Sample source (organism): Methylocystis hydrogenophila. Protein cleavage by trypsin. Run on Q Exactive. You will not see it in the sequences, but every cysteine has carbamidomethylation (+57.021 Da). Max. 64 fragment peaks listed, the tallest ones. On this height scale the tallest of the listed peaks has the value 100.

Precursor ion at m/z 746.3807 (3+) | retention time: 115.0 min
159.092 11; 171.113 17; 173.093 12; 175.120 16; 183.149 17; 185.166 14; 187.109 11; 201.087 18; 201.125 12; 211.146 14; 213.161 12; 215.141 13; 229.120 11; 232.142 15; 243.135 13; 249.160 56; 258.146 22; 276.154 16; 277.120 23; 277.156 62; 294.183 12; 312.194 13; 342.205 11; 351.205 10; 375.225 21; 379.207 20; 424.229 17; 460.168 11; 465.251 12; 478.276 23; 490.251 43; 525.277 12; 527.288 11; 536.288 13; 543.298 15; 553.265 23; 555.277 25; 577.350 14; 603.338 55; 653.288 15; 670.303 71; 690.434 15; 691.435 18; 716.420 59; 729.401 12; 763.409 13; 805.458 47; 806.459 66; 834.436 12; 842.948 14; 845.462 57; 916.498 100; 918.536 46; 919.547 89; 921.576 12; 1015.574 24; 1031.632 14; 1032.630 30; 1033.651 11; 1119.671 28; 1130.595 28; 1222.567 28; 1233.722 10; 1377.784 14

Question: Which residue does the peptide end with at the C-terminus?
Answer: K, that is, lysine.

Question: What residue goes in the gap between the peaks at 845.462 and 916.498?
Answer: Gap of 71.036 observed, consistent with residue mass 71.037 for alanine (A).

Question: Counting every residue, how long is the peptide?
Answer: 19 amino acid residues.

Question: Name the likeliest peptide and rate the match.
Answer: LYFEPLTNEDVAEILDVEK, 99%

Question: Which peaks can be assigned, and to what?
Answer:
y2	276.154
y3	375.225
y4	490.251
y5	603.338
y6	716.420
y7	845.462
y8	916.498
y9	1015.574
y10	1130.595
y15++	842.948
b2	277.156
b3	424.229
b4	553.265
b6	763.409
b10	1222.567
y2-H2O	258.146
y15-NH3++	834.436
a2	249.160
int AE-CO	173.093
int PL-CO	183.149
int AE	201.087
int LD-CO	201.125
int PL	211.146
int LT	215.141
int LD	229.120
int EI	243.135
int FE	277.120
int PLT-H2O	294.183
int PLT	312.194
int ILD	342.205
int TNED	460.168
int PLTNE	555.277
int PLTNED	670.303
Looks chimeric with: LGSNSLIDLVVFGR [z=2] - b2 171.113, y1 175.120, y2 232.142, y3 379.207, y4 478.276, y5 577.350, y6 690.434, y7 805.458, y9 1031.632